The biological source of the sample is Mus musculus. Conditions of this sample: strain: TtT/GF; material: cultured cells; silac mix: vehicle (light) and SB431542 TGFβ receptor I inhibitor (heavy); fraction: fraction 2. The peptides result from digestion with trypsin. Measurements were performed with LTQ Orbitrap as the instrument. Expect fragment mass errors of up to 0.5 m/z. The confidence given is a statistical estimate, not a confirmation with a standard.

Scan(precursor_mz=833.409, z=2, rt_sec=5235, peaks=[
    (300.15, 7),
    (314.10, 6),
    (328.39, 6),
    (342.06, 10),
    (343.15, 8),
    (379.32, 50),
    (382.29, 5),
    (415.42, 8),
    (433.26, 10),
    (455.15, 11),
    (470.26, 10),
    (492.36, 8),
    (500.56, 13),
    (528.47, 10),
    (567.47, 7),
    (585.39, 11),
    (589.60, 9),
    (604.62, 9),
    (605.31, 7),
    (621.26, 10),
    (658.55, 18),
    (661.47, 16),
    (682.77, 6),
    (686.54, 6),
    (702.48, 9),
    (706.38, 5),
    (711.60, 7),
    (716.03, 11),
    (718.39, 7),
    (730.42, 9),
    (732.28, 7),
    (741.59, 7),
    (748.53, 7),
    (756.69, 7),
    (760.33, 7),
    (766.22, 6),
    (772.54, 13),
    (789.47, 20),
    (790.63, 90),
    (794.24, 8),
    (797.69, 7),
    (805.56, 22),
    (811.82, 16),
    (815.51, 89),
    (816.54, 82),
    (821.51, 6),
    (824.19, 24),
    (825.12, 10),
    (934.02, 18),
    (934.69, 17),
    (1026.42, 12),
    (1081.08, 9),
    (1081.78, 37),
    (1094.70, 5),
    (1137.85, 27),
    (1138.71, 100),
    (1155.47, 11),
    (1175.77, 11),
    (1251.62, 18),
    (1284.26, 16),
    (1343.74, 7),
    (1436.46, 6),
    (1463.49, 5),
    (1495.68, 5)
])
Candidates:
  LADDLGFEFFEASAK[Label:13C(6)] (confidence 99%)
PTMs: a heavy SILAC label on K15 | Elemental formula: C71[13C]6H110N16O25 | Calculated mass: 1664.8029 Da | Matched intensity: 27% | Cleavages seen: 10 of 14 | From protein: Ras-related protein Rab-3D (Rab3d, P35276) | Taxon: Mus musculus | Precursor neutral mass: 1664.803 Da
Peak labels:
1138.71 → y10
1081.78 → y9
805.56 → y7
1251.62 → y11
658.55 → y6
934.69 → y8
585.39 → b6
1155.47 → b10
528.47 → b5
415.42 → b4
741.59 → y13^2
567.47 → b6-H2O
300.15 → b3
382.29 → y4
1495.68 → b14-H2O